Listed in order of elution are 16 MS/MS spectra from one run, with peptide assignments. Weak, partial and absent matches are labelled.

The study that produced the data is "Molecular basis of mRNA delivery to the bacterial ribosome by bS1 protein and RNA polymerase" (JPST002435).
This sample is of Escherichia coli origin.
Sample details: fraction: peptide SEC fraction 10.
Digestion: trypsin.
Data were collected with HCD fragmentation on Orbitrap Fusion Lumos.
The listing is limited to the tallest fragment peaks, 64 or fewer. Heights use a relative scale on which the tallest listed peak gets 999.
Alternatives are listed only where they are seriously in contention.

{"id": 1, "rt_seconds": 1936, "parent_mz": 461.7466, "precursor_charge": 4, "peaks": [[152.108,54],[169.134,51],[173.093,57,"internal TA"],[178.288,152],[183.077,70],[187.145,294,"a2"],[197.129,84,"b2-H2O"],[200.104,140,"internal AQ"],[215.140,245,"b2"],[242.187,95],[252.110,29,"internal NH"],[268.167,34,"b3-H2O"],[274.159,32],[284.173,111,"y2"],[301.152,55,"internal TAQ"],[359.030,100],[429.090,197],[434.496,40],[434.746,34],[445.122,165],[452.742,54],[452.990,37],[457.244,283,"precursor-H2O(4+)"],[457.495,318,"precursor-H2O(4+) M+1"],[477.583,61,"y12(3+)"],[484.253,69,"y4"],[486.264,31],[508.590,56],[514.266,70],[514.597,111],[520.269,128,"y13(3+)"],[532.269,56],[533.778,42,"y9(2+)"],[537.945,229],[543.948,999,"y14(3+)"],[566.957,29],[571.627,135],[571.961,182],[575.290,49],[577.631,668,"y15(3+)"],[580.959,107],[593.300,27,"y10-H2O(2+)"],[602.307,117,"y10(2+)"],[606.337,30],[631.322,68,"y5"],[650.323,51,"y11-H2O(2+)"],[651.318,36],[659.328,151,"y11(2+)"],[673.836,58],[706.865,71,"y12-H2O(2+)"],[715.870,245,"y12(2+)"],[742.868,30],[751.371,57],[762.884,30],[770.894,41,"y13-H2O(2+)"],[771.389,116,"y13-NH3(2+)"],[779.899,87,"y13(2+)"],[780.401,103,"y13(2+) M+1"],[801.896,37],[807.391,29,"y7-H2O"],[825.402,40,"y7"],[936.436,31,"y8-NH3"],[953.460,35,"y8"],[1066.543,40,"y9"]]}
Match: LTAQINHLQGHFAEHK
Assignment confidence: 0.99
Precursor error: +4.5 ppm
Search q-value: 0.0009
Organism: Escherichia coli
Stretches of unproven order: G10-H11, A13-E14, H15-K16

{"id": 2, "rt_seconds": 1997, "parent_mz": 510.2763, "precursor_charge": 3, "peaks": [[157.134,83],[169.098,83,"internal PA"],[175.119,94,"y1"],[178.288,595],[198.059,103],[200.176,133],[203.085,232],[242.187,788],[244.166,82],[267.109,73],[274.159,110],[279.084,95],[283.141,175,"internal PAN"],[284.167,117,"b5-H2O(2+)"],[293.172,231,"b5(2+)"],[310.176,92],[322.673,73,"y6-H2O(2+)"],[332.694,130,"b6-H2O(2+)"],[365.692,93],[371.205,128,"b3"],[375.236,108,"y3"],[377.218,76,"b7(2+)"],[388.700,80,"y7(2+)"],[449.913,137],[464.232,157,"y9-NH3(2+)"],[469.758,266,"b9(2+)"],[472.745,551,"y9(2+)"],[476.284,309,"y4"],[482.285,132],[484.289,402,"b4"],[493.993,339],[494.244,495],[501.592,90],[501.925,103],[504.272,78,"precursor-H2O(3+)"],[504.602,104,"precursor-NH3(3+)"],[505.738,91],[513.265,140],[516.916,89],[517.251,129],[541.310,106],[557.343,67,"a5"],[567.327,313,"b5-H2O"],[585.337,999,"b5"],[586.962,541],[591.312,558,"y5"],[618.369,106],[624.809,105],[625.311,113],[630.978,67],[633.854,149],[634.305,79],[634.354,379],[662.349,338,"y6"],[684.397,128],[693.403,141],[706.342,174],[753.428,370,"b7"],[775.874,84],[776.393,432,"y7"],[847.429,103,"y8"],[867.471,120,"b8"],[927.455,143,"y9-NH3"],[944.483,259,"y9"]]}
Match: RAE(+14.02)ITPANADTVTR
Assignment confidence: 0.55
Next best: R(+14.02)AEITPANADTVTR (prob. 0.30)
Organism: Escherichia coli

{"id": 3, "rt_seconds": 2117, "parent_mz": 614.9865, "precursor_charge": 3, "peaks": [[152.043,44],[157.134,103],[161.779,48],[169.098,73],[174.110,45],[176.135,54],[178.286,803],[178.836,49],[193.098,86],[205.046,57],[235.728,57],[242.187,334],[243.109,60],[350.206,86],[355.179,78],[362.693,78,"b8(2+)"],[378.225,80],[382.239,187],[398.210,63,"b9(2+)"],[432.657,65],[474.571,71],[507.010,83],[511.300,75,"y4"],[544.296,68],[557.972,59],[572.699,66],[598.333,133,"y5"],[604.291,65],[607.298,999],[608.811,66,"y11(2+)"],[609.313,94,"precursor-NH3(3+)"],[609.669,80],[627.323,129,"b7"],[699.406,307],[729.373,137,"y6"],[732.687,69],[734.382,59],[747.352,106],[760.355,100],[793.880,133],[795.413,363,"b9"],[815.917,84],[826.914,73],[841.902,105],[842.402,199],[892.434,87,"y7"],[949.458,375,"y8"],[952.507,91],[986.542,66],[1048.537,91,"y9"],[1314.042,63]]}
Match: GRPASASPAVGYMSVHQK
Assignment confidence: 0.90
Precursor error: +9.2 ppm
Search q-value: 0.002
Organism: Escherichia coli
Stretches of unproven order: G1-S7, V15-K18

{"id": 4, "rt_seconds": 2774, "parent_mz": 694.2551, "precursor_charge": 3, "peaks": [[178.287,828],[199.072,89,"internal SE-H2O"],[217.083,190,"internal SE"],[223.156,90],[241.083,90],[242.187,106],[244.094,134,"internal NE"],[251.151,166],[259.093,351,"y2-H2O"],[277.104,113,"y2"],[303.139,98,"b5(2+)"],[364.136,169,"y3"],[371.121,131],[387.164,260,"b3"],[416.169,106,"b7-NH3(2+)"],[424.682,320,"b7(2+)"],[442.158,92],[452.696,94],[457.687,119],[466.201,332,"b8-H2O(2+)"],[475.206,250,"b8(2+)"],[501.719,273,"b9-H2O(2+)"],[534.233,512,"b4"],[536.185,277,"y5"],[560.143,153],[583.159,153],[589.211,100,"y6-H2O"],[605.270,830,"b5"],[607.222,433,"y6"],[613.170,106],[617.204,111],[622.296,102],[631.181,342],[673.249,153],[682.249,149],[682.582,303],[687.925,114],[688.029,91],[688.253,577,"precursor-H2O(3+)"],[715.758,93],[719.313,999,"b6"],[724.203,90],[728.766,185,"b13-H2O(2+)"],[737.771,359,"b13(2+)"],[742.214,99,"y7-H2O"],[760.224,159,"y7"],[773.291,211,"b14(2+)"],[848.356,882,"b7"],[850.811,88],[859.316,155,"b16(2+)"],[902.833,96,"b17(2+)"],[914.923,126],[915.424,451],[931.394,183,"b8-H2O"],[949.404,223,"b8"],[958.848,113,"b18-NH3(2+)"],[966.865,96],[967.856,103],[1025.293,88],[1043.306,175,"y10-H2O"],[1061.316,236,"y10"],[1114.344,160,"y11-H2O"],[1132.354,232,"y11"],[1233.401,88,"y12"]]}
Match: RDDFANETADDAEAGDSEE with an aluminium ion in place of three protons (+23.958 Da); the site is not settled
Assignment confidence: 0.90
Organism: Escherichia coli

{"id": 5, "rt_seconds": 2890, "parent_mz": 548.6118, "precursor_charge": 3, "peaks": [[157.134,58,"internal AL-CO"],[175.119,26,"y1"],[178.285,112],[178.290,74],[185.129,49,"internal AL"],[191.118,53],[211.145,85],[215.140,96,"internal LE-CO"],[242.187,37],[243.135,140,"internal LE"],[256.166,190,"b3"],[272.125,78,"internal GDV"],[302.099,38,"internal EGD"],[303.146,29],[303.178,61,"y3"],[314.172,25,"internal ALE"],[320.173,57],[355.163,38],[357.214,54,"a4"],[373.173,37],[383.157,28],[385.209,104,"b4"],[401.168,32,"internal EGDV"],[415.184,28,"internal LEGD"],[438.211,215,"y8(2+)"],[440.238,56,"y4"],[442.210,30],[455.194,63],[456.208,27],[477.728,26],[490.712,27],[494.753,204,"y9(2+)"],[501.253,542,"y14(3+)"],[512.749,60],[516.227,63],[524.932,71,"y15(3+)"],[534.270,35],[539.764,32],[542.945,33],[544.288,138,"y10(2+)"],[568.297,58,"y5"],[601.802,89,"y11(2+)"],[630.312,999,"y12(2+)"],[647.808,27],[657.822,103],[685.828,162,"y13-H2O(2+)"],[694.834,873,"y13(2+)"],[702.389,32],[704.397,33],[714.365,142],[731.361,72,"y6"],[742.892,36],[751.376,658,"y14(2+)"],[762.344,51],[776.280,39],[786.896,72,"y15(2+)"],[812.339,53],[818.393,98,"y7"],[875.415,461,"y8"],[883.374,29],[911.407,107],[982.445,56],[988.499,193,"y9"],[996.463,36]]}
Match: AALEGDVLGSYQHGAR
Assignment confidence: 0.99
Precursor error: +4.4 ppm
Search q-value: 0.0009
Organism: Escherichia coli
Stretches of unproven order: G14-A15

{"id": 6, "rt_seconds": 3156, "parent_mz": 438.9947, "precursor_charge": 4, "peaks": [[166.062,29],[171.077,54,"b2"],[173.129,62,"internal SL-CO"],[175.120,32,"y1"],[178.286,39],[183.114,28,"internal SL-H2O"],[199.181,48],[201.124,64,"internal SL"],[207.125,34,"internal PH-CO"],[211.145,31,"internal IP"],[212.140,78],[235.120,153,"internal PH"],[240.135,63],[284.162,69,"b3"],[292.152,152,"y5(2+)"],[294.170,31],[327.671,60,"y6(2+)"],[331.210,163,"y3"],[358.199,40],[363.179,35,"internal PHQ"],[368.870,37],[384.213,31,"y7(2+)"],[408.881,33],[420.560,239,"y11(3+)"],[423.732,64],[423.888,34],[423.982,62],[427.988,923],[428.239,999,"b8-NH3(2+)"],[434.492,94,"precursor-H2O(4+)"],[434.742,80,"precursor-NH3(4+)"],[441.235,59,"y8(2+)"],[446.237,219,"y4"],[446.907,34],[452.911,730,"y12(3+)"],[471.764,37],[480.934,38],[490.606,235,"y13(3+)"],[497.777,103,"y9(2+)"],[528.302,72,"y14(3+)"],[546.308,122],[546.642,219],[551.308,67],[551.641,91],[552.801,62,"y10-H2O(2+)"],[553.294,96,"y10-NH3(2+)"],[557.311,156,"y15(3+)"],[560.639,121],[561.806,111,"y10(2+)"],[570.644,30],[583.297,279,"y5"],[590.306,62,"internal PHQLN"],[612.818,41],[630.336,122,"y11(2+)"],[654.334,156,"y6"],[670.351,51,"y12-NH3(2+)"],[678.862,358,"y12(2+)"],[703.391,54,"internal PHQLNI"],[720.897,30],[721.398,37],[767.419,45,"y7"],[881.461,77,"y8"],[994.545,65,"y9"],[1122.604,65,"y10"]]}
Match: T(-18.01)SLIPHQLNIAHDVGR
Assignment confidence: 0.50
Next best: TS(-18.01)LIPHQLNIAHDVGR (prob. 0.40)
Organism: Escherichia coli

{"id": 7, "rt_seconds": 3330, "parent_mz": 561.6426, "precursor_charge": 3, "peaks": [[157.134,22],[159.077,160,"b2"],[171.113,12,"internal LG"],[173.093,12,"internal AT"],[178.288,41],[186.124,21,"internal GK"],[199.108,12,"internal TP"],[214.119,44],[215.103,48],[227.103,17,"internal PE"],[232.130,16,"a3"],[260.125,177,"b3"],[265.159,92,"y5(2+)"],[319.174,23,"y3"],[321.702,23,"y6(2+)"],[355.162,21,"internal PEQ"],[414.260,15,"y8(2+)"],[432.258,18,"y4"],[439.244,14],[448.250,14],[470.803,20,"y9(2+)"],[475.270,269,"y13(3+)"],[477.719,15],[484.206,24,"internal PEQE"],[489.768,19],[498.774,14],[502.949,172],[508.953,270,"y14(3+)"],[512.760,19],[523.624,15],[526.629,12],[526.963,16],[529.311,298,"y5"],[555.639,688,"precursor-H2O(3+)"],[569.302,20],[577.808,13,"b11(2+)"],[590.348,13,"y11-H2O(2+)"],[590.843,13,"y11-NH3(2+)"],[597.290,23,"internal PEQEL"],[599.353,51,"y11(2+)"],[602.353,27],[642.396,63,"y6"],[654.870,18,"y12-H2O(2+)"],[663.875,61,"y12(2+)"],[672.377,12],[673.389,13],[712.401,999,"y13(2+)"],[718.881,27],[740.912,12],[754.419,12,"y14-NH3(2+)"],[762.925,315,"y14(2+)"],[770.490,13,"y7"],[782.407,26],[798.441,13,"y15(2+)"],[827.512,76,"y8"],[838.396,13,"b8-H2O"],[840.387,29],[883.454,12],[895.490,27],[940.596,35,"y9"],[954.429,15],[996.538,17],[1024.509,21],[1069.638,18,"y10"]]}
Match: SATPEQELGKLPLGSR
Assignment confidence: 0.99
Precursor error: +3.6 ppm
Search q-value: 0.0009
Organism: Escherichia coli
Stretches of unproven order: G14-R16

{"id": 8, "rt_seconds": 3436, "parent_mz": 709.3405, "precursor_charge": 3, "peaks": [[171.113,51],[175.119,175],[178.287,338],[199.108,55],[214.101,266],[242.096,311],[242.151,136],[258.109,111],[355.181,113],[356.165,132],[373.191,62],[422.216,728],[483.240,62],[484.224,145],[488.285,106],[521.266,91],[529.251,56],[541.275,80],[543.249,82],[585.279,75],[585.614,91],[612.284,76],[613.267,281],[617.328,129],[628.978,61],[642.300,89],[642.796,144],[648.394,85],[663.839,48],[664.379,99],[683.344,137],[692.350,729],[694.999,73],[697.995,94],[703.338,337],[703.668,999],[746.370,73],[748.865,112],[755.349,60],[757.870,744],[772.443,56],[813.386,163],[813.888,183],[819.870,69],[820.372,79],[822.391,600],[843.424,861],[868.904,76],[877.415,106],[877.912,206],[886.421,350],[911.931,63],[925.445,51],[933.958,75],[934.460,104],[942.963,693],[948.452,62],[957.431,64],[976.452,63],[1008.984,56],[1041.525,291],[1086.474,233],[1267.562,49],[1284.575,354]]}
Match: none found

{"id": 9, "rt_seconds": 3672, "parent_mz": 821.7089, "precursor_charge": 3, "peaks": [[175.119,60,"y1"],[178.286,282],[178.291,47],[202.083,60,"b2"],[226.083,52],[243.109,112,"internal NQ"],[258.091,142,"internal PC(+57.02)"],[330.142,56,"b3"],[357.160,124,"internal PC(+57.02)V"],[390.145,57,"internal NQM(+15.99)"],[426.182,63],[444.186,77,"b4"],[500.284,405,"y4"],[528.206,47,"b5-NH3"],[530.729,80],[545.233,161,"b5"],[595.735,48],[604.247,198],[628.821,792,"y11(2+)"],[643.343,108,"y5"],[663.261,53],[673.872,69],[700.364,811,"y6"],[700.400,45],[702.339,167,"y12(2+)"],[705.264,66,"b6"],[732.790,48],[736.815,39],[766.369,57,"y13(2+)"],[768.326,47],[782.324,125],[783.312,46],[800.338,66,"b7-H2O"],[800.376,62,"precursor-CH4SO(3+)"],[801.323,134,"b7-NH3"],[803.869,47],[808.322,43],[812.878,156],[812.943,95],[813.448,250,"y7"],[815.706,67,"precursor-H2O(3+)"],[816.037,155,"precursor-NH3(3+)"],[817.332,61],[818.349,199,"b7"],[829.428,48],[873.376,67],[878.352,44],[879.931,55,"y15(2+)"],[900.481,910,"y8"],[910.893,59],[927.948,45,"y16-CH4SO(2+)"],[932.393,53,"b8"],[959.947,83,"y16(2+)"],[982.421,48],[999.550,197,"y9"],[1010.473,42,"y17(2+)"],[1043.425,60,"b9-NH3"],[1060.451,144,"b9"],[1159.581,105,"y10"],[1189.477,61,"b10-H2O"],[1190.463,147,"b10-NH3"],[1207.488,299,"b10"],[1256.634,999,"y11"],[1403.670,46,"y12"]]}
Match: SNQNTC(+57.02)INQM(+15.99)PC(+57.02)VSLGE(+14.02)PVER
Assignment confidence: 0.90
Precursor error: +2.5 ppm
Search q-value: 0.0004
Organism: Escherichia coli
Stretches of unproven order: S1-N2, P18-E20

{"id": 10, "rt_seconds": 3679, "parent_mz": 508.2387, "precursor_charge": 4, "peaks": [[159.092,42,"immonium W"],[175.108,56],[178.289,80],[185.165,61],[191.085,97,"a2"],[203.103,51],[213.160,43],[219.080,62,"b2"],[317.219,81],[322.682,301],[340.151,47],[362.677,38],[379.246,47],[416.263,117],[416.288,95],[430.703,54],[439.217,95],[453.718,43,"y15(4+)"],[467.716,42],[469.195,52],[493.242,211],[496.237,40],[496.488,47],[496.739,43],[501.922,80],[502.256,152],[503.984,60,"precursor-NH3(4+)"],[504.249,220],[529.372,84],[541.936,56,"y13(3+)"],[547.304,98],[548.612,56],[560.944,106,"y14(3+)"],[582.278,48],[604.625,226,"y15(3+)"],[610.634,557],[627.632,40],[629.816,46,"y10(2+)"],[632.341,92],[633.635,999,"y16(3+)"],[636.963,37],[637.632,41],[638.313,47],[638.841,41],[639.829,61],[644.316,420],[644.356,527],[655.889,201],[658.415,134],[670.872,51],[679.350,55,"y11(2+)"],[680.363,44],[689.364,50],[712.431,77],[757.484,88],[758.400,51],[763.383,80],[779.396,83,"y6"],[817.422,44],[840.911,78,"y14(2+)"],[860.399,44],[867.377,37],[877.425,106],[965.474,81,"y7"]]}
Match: MSMGHEVVGHWFNE(+14.02)EVK
Assignment confidence: 0.45
Next best: MSMGHEVVGHWFNEE(+14.02)VK (prob. 0.45); anything else (prob. 0.10)
Organism: Escherichia coli

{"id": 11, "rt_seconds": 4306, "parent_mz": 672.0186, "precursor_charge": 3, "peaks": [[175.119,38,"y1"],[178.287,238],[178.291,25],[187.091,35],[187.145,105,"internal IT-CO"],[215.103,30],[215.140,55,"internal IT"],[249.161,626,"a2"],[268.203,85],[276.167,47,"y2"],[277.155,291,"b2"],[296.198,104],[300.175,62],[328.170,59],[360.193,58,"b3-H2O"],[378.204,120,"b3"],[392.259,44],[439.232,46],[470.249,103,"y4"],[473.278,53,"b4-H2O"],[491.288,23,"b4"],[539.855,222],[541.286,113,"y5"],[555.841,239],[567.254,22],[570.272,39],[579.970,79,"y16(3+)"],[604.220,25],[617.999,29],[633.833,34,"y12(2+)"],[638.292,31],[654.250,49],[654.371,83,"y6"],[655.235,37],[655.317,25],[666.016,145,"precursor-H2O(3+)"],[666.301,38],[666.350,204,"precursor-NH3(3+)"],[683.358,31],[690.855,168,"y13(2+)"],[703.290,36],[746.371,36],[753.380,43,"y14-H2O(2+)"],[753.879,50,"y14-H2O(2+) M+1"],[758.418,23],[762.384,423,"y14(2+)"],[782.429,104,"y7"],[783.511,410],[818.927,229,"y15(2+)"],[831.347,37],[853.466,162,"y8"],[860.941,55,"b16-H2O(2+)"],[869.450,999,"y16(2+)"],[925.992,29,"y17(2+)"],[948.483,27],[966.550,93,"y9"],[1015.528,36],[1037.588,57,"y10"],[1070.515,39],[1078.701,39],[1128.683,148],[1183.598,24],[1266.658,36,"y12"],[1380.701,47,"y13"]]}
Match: YITIE(+14.02)NNDALAQLAGHTR
Assignment confidence: 0.90
Precursor error: +3.0 ppm
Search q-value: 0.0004
Organism: Escherichia coli
Stretches of unproven order: N7-D8, G15-H16

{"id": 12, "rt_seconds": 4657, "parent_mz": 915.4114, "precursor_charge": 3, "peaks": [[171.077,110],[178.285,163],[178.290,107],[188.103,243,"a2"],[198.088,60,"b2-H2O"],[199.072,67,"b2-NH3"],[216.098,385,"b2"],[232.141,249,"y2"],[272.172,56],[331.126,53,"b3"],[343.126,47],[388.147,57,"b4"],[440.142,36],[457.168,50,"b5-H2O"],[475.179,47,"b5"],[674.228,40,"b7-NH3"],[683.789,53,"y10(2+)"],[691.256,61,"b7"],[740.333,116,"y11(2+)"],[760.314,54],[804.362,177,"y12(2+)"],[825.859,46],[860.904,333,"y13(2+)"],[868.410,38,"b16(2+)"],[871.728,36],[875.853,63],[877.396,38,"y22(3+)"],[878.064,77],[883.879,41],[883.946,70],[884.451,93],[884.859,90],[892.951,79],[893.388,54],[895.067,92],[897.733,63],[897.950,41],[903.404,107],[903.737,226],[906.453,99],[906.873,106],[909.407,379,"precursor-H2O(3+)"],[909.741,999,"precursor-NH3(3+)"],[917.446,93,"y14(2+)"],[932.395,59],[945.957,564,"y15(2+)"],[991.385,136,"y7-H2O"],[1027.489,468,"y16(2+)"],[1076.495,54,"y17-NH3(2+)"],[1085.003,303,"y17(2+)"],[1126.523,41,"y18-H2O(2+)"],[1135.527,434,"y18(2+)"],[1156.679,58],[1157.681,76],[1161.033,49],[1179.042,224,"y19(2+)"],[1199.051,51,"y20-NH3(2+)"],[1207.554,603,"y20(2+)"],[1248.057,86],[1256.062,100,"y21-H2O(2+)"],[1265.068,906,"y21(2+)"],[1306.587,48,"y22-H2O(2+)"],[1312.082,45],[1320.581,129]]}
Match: NTDGSTDYGILQINSRW(+15.99)WC(+57.02)NDGR
Assignment confidence: 0.35
Next best: NTDGSTDYGILQINSRWW(+15.99)C(+57.02)NDGR (prob. 0.35); anything else (prob. 0.30)

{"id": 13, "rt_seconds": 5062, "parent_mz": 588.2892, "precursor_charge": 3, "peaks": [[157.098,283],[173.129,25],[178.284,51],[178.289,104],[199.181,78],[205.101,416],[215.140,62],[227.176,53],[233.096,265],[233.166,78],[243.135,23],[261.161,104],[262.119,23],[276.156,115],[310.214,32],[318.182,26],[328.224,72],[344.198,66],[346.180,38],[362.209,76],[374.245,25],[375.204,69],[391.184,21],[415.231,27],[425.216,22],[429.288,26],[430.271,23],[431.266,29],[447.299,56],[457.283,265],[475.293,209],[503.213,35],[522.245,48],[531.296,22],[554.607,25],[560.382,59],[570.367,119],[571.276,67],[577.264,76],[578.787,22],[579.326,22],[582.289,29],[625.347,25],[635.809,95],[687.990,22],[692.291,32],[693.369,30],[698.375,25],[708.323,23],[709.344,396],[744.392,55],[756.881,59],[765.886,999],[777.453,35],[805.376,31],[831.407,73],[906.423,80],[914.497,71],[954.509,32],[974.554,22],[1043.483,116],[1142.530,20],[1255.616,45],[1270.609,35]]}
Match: no peptide assigned

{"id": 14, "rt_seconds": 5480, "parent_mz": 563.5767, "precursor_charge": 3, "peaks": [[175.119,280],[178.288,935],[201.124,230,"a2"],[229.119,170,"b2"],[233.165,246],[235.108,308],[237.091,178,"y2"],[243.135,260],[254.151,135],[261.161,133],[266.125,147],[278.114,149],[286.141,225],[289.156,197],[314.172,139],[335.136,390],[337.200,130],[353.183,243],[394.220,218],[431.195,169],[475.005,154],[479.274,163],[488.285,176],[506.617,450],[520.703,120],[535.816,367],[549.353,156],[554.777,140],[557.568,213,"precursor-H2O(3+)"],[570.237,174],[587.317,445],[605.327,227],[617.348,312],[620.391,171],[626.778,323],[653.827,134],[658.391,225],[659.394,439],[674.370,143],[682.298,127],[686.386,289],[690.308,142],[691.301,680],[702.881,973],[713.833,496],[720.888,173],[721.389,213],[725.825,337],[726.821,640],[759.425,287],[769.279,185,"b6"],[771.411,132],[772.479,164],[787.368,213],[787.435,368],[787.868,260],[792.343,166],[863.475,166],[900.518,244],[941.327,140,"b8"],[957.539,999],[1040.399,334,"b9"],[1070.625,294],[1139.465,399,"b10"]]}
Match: LDQMEQDGVVLEAMS with an aluminium ion in place of three protons (+23.958 Da); the site is not settled
Assignment confidence: 0.40
Next best: anything else (prob. 0.60)

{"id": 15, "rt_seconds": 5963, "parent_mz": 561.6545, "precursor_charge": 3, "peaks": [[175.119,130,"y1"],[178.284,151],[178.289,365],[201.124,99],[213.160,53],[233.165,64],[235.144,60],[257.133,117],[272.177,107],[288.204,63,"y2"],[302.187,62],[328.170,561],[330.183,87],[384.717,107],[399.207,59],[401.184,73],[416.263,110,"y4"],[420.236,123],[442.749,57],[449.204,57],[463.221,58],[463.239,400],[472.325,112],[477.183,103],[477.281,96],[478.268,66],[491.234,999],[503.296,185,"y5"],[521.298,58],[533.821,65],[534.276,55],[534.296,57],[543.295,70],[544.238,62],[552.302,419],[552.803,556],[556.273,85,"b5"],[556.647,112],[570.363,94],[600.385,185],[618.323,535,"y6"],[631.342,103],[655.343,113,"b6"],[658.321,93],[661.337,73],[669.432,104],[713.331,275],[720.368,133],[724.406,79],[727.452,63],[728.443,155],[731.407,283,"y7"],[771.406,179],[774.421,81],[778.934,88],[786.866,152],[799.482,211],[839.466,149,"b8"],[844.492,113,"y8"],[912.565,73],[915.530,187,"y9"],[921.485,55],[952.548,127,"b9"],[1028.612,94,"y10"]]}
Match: E(+14.02)AVNQVIALLDSGALR
Assignment confidence: 0.80
Next best: anything else (prob. 0.20)

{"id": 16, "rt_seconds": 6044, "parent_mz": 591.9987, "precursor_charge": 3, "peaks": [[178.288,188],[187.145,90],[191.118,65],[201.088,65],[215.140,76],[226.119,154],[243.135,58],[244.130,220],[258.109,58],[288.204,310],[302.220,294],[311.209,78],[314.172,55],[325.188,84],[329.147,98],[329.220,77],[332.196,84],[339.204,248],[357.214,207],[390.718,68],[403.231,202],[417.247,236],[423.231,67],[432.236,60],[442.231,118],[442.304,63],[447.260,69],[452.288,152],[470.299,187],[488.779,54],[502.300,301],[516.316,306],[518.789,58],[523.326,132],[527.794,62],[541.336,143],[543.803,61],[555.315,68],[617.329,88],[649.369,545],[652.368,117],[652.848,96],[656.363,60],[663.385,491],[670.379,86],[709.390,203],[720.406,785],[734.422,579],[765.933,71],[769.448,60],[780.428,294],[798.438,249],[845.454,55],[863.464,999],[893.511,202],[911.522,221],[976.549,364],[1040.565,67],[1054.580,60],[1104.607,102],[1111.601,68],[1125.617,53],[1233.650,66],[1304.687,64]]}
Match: no confident match